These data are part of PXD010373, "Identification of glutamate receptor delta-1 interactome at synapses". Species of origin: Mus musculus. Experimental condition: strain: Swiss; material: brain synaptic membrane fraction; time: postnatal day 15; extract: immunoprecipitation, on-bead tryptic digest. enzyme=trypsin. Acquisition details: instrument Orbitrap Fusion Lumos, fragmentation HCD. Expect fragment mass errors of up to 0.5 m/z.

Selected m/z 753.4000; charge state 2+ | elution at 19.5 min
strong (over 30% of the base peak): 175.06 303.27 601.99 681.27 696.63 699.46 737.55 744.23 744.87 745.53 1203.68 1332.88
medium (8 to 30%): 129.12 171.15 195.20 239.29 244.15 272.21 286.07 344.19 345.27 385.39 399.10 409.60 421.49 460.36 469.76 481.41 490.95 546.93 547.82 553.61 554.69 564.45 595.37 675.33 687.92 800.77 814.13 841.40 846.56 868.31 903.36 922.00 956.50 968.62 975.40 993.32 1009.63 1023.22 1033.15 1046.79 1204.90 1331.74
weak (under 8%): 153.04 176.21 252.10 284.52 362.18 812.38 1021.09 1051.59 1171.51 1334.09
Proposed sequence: TSDRSSVLEVEKR
Chance of being right: 0.99
Calculated mass: 1504.7845 Da
Precursor mass error: +0.6 ppm
Share of listed intensity explained: 30%
Cleavages seen: 6 of 12
From protein: Protein phosphatase 1 regulatory subunit 12B (Ppp1r12b, Q8BG95)
Organism: Mus musculus
Stretches of unproven order: T1-D3, S5-L8, V10-E11
Annotated peaks:
ion	m/z
b2-H2O	171.15
y1	175.06
b3-H2O	286.07
y2	303.27
b4	460.36
y10++	601.99
precursor-H2O++	744.87
b8	846.56
b9	975.40
y9	1046.79
b11	1203.68
b12	1331.74